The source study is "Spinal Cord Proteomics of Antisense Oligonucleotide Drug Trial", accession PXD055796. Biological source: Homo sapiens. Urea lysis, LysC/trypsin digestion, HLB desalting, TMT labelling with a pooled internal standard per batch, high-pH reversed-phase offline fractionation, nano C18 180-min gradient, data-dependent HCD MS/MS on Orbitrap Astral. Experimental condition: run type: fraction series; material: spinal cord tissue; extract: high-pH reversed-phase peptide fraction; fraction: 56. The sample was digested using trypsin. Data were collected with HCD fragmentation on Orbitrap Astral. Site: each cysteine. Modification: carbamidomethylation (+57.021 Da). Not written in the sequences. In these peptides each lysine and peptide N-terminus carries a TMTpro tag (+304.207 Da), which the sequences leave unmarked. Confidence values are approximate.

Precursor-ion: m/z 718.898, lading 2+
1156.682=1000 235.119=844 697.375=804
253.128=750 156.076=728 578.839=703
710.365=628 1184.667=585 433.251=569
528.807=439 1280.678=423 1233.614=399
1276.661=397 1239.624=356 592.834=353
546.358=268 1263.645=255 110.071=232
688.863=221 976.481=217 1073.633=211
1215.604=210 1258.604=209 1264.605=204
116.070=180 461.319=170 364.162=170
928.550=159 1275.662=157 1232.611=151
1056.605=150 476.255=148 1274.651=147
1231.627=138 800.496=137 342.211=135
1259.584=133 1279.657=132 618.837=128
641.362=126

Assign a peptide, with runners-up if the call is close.
#1 RPLEQQQPH (confidence 0.99)

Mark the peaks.
imm. H at 110.07 | y1 at 156.08 | y2-H2O at 235.12 | y2 at 253.13 | y3-NH3 at 364.16 | b1 at 461.32 | b6++ at 528.81 | b7++ at 592.83 | b8++ at 641.36 | b4 at 800.50 | b5 at 928.55 | y8 at 976.48 | b6 at 1056.61 | b7 at 1184.67

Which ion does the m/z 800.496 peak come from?
The ion b4 gives the peak at m/z 800.496; it corresponds to the first 4 residues (RPLE), charge 1+.

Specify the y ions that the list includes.
y1, y2 and y8.